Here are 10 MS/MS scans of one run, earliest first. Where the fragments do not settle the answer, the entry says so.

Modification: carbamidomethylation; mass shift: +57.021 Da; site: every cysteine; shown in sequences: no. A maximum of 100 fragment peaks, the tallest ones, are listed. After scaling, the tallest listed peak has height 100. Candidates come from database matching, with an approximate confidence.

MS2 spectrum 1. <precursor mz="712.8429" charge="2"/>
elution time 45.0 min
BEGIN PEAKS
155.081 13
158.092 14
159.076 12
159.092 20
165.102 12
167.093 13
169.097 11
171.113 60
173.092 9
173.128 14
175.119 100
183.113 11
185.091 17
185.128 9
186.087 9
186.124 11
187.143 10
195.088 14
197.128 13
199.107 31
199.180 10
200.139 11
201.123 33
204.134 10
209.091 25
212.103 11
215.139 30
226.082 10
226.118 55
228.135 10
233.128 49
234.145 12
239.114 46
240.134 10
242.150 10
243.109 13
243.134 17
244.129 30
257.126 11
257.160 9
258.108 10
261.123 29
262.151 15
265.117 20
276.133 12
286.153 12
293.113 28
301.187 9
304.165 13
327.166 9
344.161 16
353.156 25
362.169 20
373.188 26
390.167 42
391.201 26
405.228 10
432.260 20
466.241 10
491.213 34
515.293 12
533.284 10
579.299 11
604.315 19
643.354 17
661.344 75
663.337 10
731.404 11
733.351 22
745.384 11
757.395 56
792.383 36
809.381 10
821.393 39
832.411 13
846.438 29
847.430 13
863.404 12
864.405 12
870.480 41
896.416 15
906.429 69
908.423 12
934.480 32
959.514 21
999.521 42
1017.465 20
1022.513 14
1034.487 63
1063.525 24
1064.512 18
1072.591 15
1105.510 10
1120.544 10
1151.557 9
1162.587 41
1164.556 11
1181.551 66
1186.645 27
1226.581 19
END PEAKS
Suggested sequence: TPYEINQM[Oxidation]GISR (firm, 99%)
Neutral mass: 1423.671 Da
Fragment matches: 175.12 y1 | 171.11 a2 | 757.40 y7-64 | 999.52 y9-64 | 1162.59 y10-64 | 870.48 y8-64 | 821.39 y7 | 491.21 b4 | 934.48 y8 | 199.11 b2 | 1063.53 y9 | 362.17 b3 | 432.26 y4 | 1226.58 y10 | 643.35 y6-64 | 344.16 b3-18 | 262.15 y2 | 158.09 y1-17 | 515.29 y5-64 | 579.30 y5

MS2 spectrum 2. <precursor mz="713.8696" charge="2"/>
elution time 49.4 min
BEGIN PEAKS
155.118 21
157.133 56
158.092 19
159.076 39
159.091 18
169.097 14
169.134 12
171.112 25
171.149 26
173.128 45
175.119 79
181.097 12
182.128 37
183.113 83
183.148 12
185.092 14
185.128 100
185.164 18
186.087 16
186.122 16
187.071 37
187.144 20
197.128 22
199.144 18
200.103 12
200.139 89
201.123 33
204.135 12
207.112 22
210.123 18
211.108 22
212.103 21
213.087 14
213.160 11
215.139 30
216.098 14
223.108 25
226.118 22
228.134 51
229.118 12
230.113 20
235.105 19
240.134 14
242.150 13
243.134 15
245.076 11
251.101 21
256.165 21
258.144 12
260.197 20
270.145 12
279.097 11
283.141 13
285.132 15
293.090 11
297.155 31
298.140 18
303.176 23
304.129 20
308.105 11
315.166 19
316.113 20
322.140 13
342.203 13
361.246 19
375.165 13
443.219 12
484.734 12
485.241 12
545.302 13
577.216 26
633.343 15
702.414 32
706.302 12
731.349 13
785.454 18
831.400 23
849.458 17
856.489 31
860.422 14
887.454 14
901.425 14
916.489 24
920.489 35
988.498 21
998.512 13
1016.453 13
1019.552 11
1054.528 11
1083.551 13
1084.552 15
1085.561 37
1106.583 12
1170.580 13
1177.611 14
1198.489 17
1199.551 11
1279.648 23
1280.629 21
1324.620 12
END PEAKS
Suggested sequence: IAASYAM[Oxidation]GNGLTLK isolated at M+1 (good, 90%)
Neutral mass: 1425.725 Da (M+1 peak)
Fragment matches: 185.13 b2 | 157.13 a2 | 920.49 y9 | 702.41 y7 | 856.49 y9-64 | 831.40 b9-64 | 1279.65 b13 | 256.17 b3 | 260.20 y2 | 361.25 y3 | 785.45 y8-64 | 849.46 y8 | 1084.55 y10 M+1 | 1083.55 y10 | 1170.58 y11 | 1106.58 y11-64 | 1019.55 y10-64

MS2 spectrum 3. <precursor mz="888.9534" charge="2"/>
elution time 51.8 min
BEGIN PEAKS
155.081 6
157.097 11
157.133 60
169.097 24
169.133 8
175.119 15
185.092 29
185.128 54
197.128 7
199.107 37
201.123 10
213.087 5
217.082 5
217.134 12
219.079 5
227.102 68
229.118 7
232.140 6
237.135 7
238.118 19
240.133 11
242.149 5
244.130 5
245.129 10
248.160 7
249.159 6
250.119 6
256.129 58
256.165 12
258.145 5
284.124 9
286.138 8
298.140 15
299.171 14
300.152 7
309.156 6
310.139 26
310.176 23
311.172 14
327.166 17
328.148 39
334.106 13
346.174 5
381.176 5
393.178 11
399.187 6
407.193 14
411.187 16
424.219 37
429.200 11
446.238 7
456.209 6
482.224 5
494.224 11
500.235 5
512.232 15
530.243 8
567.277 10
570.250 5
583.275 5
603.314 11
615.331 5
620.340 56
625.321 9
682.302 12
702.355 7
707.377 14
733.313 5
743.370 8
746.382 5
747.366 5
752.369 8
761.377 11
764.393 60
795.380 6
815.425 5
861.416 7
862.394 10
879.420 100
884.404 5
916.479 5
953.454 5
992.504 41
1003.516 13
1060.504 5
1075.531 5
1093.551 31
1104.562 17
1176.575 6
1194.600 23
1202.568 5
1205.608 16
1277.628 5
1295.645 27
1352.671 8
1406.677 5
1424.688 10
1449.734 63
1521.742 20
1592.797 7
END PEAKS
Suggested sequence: TPAGPFTTSTLQQEAAR isolated at M+1 (fair, 75%) / TPGAPFTTSTLQQEAAR isolated at M+1 (speculative, 20%)
The order of two neighbouring residues is in doubt.
Neutral mass: 1775.892 Da (M+1 peak)
Fragment matches (first sequence): 1449.73 y13 | 424.22 b5 | 199.11 b2 | 1104.56 y10 | 327.17 b4 | 1205.61 y11 | 175.12 y1 | 299.17 a4 | 1003.52 y9 | 603.31 y11(2+) | 1352.67 y12 | 446.24 y4 | 702.36 y6 | 309.16 b4-18 | 815.43 y7 | 242.15 a3 | 916.48 y8

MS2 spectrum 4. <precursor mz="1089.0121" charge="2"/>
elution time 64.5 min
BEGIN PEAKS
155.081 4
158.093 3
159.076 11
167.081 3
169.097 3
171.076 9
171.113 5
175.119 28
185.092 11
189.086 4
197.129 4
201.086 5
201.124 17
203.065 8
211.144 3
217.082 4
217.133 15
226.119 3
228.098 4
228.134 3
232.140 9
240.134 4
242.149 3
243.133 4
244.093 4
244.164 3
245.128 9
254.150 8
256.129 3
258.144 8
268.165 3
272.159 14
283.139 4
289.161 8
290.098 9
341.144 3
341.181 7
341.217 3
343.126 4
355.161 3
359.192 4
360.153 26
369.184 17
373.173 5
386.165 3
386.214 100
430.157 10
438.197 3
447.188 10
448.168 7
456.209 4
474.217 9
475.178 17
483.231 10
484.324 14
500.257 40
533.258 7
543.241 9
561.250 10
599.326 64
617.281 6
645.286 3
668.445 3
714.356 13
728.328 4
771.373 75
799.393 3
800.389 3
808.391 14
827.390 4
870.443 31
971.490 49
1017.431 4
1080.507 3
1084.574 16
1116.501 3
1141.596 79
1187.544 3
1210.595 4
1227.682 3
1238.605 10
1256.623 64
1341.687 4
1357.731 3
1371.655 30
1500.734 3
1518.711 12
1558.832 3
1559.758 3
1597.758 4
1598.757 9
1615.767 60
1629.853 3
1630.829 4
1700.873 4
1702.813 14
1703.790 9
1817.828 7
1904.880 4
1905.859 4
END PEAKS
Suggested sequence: TGISDSPFDDGLTVGDVNPGGR isolated at M+1 (firm, 99%)
Neutral mass: 2176.010 Da (M+1 peak)
Fragment matches: 386.21 y4 | 1141.60 y12 | 771.37 y8 | 1256.62 y13 | 599.33 y6 | 1615.77 y16 | 971.49 y10 | 500.26 y5 | 870.44 y9 | 1371.66 y14 | 175.12 y1 | 360.15 int PFD | 369.18 y4-17 | 201.12 int IS | 1084.57 y11 | 217.13 int PF-28 | 1702.81 y17 | 808.39 y16(2+) | 272.16 b3 | 714.36 y7 | 1518.71 y15 | 185.09 int SP | 159.08 b2 | 561.25 b6 | 447.19 int DSPF | 1238.61 y13-18 | 483.23 y5-17 | 290.10 int SDS | 245.13 int PF | 232.14 y2 | 1598.76 y16-17 | 543.24 b6-18 | 474.22 b5 | 203.07 int SD | 289.16 y3 | 258.14 int GIS | 254.15 b3-18 | 341.18 b4-18 | 533.26 a6 | 1817.83 y18 | 171.11 int GI | 373.17 int GISD | 359.19 b4 | 240.13 int GIS-18 | 456.21 b5-18 | 1597.76 y16-18 | 1904.88 y19 | 155.08 int PG | 158.09 y1-17 | 244.16 a3 | 645.29 int PFDDGL | 167.08 int SP-18 | 386.17 int GDVN

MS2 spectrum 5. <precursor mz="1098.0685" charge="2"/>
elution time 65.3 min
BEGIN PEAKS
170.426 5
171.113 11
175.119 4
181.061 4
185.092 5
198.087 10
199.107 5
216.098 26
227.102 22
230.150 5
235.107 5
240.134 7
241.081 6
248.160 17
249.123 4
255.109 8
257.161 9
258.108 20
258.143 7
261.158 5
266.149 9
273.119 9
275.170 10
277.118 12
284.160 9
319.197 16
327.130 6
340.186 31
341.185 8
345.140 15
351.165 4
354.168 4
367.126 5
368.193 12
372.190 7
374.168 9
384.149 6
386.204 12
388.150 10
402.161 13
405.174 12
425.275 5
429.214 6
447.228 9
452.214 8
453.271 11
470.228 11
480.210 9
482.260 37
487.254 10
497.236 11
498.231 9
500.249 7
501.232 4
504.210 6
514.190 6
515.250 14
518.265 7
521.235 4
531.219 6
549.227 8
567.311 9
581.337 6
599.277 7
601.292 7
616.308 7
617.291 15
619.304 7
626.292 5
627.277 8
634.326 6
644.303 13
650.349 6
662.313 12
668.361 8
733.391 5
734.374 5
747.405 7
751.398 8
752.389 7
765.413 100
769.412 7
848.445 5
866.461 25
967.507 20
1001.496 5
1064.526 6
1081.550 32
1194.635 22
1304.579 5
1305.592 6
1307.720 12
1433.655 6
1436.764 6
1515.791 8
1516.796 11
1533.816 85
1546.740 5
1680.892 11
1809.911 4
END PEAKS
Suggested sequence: LGSQEFPEILAN[Deamidated]TPSVYVTK isolated at M+1 (fair, 80%) / anything else (speculative, 20%)
Neutral mass: 2194.122 Da (M+1 peak)
Fragment matches: 248.16 y2 | 515.25 b5 | 644.30 b6-18 | 662.31 b6 | 368.19 b4-18 | 386.20 b4 | 1516.80 y14-17 M+1 | 171.11 b2 | 497.24 b5-18 | 487.25 a5 | 1515.79 y14-17 | 240.13 b3-18 | 258.14 b3 | 230.15 a3 | 1001.50 b9

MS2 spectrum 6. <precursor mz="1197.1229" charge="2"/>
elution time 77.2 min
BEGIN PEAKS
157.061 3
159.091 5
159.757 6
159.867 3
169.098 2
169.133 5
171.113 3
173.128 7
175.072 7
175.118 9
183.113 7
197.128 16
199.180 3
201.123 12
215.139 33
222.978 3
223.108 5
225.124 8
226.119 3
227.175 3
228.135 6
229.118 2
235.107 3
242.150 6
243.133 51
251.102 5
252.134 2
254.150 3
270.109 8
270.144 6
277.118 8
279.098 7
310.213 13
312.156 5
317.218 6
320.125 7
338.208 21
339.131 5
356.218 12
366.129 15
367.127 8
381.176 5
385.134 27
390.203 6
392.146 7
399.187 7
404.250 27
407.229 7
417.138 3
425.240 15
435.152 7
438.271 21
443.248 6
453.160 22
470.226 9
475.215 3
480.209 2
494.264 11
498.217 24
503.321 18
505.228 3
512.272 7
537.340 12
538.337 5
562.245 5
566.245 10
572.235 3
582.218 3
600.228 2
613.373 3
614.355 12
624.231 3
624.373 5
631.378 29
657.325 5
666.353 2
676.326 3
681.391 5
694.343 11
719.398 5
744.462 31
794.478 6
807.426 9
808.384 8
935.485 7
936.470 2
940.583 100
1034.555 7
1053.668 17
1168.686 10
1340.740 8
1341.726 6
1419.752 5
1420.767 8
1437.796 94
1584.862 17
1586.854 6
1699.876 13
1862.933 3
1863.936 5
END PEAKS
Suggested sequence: ELLSSYDFPGDDIPVIQVSGLK isolated at M+1 (firm, 99%)
Neutral mass: 2392.231 Da (M+1 peak)
Fragment matches: 940.58 y9 | 1437.80 y14 | 243.13 b2 | 215.14 a2 | 744.46 y7 | 631.38 y6 | 404.25 y4 | 385.13 int PGDD | 498.22 int PGDDI | 453.16 int SSYD | 338.21 b3-18 | 438.27 int PVIQ | 503.32 y5 | 1053.67 y10 | 1584.86 y15 | 197.13 int PV | 366.13 int SYD | 425.24 b4-18 | 310.21 int IPV | 1699.88 y16 | 201.12 int LS | 537.34 int PVIQV | 356.22 b3 | 614.36 y6-17 | 1168.69 y11 | 1340.74 y13 | 1420.77 y14-17 | 270.11 int PGD | 225.12 b2-18 | 279.10 int YD | 173.13 int LS-28 | 512.27 b5-18 | 175.07 int SS | 183.11 int LS-18 | 443.25 b4 | 317.22 y3 | 228.14 int QV | 242.15 int IQ | 223.11 int SY-28 | 1863.94 y17 M+1 | 719.40 y14(2+) | 169.13 int PV-28 | 624.37 int PVIQVS | 251.10 int SY | 157.06 int SS-18 | 199.18 int LL-28 | 227.18 int LL | 1862.93 y17 | 613.37 y6-18 | 171.11 int GL | 229.12 int DI

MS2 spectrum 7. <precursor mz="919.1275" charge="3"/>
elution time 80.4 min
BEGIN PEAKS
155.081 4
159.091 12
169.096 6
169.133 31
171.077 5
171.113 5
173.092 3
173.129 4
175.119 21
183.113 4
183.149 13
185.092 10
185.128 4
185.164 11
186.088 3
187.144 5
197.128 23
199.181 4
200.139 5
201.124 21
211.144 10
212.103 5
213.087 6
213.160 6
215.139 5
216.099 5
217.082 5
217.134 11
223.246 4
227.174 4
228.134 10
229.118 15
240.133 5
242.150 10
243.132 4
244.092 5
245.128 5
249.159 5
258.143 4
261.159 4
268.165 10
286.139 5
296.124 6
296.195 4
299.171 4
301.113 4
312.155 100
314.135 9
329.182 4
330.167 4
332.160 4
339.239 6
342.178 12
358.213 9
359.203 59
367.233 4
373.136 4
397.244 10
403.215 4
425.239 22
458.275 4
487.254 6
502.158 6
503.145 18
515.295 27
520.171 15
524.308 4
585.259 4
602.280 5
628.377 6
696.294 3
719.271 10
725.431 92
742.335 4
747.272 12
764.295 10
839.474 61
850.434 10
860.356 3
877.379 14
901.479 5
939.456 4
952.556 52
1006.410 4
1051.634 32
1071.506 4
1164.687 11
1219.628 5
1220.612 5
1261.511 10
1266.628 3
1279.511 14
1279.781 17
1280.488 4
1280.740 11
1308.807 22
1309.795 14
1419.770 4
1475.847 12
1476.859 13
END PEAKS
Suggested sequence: QEDM[Oxidation]PFLEDGTPVDIVLNPLGVPSR isolated at M+1 (firm, 99%)
Neutral mass: 2754.361 Da (M+1 peak)
Fragment matches: 312.16 int PVD | 725.43 y7 | 839.47 y8 | 359.20 y3 | 952.56 y9 | 1051.63 y10 | 169.13 int PV-28 | 515.30 y5 | 197.13 int PV | 425.24 int PVDI | 201.12 int DI-28 | 175.12 y1 | 503.15 b4-17 | 229.12 int DI | 520.17 b4 | 877.38 b7 | 1279.51 b11 | 1476.86 y14 M+1 | 183.15 int PL-28 | 342.18 y3-17 | 747.27 b6-17 | 1475.85 y14 | 185.16 int IV-28 | 185.09 int PS | 1261.51 b11-18 | 228.13 int LN | 764.30 b6 | 268.17 int PLG | 211.14 int PL | 358.21 int PFL | 487.25 int PFLE | 502.16 b4-18 | 213.16 int IV | 628.38 y6 | 215.14 int LE-28 | 245.13 y2-17 | 200.14 int LN-28 | 171.11 int LG | 212.10 int NP | 602.28 int PFLED | 524.31 int PVDIV | 261.16 int FL | 367.23 int PLGV | 458.28 y4 | 243.13 int LE | 1006.41 b8 | 373.14 b3 | 860.36 b7-17

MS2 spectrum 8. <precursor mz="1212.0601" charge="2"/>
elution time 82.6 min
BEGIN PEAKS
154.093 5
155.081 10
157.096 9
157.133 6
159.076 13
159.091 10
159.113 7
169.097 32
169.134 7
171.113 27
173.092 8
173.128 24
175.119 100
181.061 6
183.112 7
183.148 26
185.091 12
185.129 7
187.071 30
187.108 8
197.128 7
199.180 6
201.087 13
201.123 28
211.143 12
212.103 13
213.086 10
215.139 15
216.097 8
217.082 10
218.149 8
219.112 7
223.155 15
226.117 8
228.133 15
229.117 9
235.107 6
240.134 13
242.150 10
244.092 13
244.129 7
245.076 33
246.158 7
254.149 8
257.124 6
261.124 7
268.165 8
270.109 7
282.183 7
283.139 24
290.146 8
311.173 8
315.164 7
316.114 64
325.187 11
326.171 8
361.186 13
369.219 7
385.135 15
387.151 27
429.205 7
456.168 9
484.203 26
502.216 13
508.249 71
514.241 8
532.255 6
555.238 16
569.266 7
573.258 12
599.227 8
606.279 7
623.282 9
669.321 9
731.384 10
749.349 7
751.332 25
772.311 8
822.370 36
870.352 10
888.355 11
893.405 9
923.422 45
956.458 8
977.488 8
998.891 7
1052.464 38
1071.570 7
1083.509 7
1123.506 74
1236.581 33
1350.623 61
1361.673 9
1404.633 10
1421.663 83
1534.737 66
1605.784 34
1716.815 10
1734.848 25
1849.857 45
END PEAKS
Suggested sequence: ADEASVDEALANLAETAQDFADR isolated at M+1 (firm, 99%)
Neutral mass: 2422.106 Da (M+1 peak)
Fragment matches: 175.12 y1 | 1421.66 y13 | 1123.51 y10 | 508.25 y4 | 1534.74 y14 | 316.11 b3 | 1350.62 y12 | 1849.86 y17 | 923.42 y8 | 1052.46 y9 | 822.37 y7 | 1605.78 y15 | 1236.58 y11 | 245.08 int DE | 169.10 int SV-18 | 187.07 b2 | 387.15 b4 | 1734.85 y16 | 751.33 y6 | 555.24 b6-18 | 228.13 int NL | 361.19 y3 | 244.09 int QD | 159.08 a2 | 201.09 int EA | 573.26 b6 | 888.36 b9 | 1404.63 y13-17 | 870.35 b9-18 | 1716.82 y16-18 | 155.08 int TA-18 | 217.08 int DE-28 | 623.28 y5 | 456.17 b5-18 | 173.09 int TA | 187.11 int SV | 216.10 int QD-28 | 290.15 y2 | 219.11 int FA | 185.13 int AL | 159.11 int SV-28 | 157.13 int AL-28

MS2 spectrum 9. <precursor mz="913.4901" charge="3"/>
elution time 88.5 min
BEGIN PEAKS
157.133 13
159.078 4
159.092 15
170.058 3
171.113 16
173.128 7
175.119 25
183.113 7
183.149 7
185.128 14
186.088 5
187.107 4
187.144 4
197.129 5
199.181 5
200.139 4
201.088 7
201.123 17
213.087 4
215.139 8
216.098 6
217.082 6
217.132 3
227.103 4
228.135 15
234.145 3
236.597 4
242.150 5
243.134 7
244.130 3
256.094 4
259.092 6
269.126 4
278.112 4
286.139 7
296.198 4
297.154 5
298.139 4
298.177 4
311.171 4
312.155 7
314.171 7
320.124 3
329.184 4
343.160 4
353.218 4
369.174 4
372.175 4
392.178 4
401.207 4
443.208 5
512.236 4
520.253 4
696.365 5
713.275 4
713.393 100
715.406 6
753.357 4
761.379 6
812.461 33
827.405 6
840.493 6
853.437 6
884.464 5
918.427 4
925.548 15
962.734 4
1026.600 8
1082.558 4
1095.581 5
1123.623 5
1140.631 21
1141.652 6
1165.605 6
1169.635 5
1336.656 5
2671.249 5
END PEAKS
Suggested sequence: ALEELN[Deamidated]TVVAELSEVNTLVPALQER (fair, 75%) / ALEELNTVVAELSEVNTLVPALQER isolated at M+1 (speculative, 15%)
The 1 Da shift has two readings: isotope or deamidation.
Neutral mass: 2737.448 Da
Fragment matches (first sequence): 713.39 y6 | 812.46 y7 | 175.12 y1 | 1140.63 y10 | 201.12 int TV | 171.11 int VA | 925.55 y8 | 185.13 b2 | 157.13 a2 | 1026.60 y9 | 215.14 int TL | 243.13 int LE | 201.09 int AE | 183.11 int TV-18 | 173.13 int TV-28 | 314.17 b3 | 216.10 int NT | 259.09 int EE | 217.08 int N[Deamidated]T | 853.44 b8-18 | 443.21 b4 | 197.13 int VP | 1123.62 y10-17 | 696.37 y6-17 | 242.15 int LQ | 372.18 int LEE | 311.17 int NTL-18 | 329.18 int NTL | 343.16 int EVN | 187.14 int TL-28

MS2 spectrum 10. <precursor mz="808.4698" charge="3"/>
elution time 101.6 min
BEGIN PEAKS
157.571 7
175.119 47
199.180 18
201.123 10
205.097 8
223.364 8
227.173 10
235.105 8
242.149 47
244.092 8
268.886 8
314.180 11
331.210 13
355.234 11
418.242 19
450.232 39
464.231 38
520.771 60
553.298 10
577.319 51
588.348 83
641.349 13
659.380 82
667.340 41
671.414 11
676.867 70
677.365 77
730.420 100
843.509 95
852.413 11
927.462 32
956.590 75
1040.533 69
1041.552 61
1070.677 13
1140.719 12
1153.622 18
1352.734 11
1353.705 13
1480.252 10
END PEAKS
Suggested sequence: LPDGAVNPYLLQSVIIAAGLSGVR (good, 90%)
Neutral mass: 2422.388 Da
Fragment matches: 730.42 y8 | 843.51 y9 | 588.35 y6 | 659.38 y7 | 956.59 y10 | 1040.53 b10 | 242.15 int LQ | 175.12 y1 | 667.34 b7 | 927.46 b9 | 418.24 y4 | 1153.62 b11 | 331.21 y3 | 355.23 int LLQ | 314.18 y3-17 | 201.12 int LS | 553.30 b6 | 244.09 int DGA

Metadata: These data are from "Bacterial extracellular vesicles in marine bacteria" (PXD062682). Enzymatic digestion was performed using trypsin. MS/MS on Q Exactive HF, fragmentation by HCD.